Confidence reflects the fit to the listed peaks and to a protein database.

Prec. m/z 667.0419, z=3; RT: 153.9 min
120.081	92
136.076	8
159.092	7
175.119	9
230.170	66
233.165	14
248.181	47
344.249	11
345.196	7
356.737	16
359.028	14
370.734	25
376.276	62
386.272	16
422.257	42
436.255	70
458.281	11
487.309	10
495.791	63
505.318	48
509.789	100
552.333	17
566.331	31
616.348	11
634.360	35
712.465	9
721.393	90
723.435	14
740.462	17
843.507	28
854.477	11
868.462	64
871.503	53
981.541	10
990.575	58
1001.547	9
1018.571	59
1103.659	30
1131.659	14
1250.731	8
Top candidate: (+229.16)-RPVSAMFIFSEEK(+229.16) (99%)
PTMs: a TMT 6/10/11-plex tag on the N-terminus and a TMT 6/10/11-plex tag on K13
Chemical formula: C86[13C]8H149N19[15N]2O24S
Share of listed intensity explained: 79%
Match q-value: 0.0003
From protein: Nucleolar transcription factor 1 (UBTF, P17480)
Position in protein: 409-421
Taxon: Homo sapiens
Residues whose order the peaks leave open: P2-A5
Fragment ions: 120.081: Imm-F, 230.170: intact tag, 370.734: b5 2+, 376.276: y1, 386.272: b1, 436.255: b6 2+, 487.309: y2-H2O, 505.318: y2, 509.789: b7 2+, 566.331: b8 2+, 616.348: y3-H2O, 634.360: y3, 712.465: a5, 721.393: y4, 723.435: b5-NH3, 740.462: b5, 843.507: a6, 854.477: b6-NH3, 868.462: y5, 871.503: b6, 981.541: y6, 990.575: a7, 1001.547: b7-NH3, 1018.571: b7, 1103.659: a8, 1131.659: b8

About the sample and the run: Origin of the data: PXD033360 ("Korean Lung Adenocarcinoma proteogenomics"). Sample organism: Homo sapiens. Experimental condition: material: lung tissue; clinical group: never-smoker lung adenocarcinoma without EGFR or ALK alteration; extract: tryptic peptides, high-pH reversed-phase fraction, global proteome; fraction: 18. Proteolytic enzyme: trypsin. How were the spectra acquired? On Q Exactive, using HCD.